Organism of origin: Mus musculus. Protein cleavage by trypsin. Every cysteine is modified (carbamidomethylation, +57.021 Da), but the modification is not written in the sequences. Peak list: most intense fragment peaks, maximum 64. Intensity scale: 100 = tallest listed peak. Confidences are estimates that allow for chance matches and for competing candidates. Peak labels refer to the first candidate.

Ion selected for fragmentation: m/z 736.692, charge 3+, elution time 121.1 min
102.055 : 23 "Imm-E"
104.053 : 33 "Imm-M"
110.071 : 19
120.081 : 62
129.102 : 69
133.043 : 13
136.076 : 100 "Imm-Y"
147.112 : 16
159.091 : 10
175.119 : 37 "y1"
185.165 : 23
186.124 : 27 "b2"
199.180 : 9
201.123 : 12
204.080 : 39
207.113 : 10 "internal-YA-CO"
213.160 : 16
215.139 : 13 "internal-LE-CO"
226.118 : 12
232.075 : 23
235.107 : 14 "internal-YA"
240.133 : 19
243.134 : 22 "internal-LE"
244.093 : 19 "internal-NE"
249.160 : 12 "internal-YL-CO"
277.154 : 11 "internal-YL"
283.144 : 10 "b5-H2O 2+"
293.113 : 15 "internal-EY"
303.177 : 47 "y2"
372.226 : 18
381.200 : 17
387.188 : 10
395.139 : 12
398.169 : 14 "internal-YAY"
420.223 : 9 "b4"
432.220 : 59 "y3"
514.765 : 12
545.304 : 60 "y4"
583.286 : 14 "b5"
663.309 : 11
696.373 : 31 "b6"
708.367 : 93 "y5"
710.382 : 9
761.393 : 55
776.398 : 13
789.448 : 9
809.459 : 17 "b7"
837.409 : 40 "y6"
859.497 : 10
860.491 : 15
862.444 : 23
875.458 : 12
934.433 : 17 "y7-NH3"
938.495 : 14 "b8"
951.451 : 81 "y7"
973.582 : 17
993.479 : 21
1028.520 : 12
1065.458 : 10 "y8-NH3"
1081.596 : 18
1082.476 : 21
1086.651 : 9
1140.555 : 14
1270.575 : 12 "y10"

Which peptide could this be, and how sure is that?
GKYAYLLESTMNEYIEQR
Est. probability: 0.99

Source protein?
Glutamate receptor 2 (Gria2, P23819), residues 719 to 736 (shared; other genes: 1).

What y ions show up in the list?
y1, y2, y3, y4, y5, y6, y7 and y10.

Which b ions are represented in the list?
b2, b4, b5, b6, b7 and b8.

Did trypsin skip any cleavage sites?
Missed cleavage count: 1; located after K2.